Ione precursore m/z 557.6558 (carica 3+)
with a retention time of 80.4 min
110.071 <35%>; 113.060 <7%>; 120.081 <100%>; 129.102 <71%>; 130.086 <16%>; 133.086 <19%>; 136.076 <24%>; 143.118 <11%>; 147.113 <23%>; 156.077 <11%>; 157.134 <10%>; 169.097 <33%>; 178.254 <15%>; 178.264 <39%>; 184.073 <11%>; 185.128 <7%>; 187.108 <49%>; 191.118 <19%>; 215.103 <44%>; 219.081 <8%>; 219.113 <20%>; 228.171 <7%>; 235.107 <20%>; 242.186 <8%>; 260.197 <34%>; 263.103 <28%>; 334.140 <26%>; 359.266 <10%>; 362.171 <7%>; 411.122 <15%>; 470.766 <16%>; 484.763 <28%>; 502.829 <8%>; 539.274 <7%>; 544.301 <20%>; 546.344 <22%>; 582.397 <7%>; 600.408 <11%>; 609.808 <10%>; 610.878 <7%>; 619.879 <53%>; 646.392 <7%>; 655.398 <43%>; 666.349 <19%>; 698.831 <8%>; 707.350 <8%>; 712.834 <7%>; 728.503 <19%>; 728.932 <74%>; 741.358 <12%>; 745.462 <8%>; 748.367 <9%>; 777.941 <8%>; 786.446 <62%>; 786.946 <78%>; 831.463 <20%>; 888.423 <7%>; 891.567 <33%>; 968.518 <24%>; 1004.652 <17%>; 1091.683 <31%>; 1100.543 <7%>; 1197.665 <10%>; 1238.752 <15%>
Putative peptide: VDFAFSLYKQLVLK
Confidence in the match: confident
Calculated mass: 1669.9443 Da
Precursor mass error: +0.7 ppm
Matched intensity: 68%
Organism: Homo sapiens
Neutral mass: 1669.946 Da
Order not fixed by the main ion series: Q10-L11
Assignments: 120.081 imm. F, 129.102 y1-H2O, 130.086 y1-NH3, 136.076 imm. Y, 147.113 y1, 187.108 a2, 191.118 internal FA-CO, 215.103 b2, 219.113 internal FA, 235.107 internal FS, 242.186 y2-H2O, 260.197 y2, 263.103 internal DF, 334.140 internal DFA, 359.266 y3, 362.171 b3, 502.829 y8++, 546.344 y9++, 600.408 y5, 610.878 y10-H2O++, 619.879 y10++, 646.392 y11-H2O++, 655.398 y11++, 728.503 y6, 728.932 y12++, 786.446 y13++, 786.946 y13++ isotope, 891.567 y7, 1004.652 y8, 1091.683 y9, 1238.752 y10

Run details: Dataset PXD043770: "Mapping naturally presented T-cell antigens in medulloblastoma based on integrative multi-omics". The sample analysed here came from Homo sapiens. Sample conditions: material: brain tumor tissue; clinical group: medulloblastoma; extract: HLA class II immunoprecipitation (Tü39 and L243). Peptides analyzed as is, no protease digest. Fragment spectra were generated by HCD and measured on Orbitrap Fusion Lumos.